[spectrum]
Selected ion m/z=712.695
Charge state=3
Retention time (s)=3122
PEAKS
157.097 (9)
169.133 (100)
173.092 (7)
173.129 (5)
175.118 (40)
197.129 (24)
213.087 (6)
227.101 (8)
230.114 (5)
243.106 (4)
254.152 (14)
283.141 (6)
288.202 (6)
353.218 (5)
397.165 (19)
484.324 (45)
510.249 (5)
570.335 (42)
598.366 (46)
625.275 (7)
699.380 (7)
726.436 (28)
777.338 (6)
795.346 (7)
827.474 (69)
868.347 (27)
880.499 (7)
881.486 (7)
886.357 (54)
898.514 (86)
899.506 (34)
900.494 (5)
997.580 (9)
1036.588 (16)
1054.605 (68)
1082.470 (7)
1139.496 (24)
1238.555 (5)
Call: VC[Carbamidomethyl]HLDTC[Carbamidomethyl]PVGVATQNPVLR (almost certain, 99%)
Mods: carbamidomethylation on C2 and carbamidomethylation on C7
Formula: C90H150N28O28S2
Monoisotopic mass: 2135.0616 Da
Matched intensity: 85%
Precursor neutral mass: 2135.063 Da
Order taken from the database: V1-H3, T6-C7, P8-V9, P16-V17
Interpreted peaks: y1 (175.118) | y2 (288.202) | y4 (484.324) | y5 (598.366) | y6 (726.436) | y7 (827.474) | y8 (898.514) | y9 (997.580) | y10 (1054.605) | b3 (397.165) | b4 (510.249) | b5 (625.275) | b7 (886.357) | b9 (1082.470) | b10 (1139.496) | b11 (1238.555) | y8-H2O (880.499) | y8-NH3 (881.486) | y10-H2O (1036.588) | b7-H2O (868.347) | int VG (157.097) | int PV-CO (169.133) | int AT (173.092) | int PV (197.129) | int TQ (230.114) | int PVG (254.152) | int PVGV (353.218)

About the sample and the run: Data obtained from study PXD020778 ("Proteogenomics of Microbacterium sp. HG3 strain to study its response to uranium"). The sample under study is from Microbacterium sp. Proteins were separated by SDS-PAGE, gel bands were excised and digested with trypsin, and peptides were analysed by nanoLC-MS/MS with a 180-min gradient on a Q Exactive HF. Sample details: strain: HG3. The enzyme used for digestion was trypsin. The instrument in this experiment was Q Exactive HF.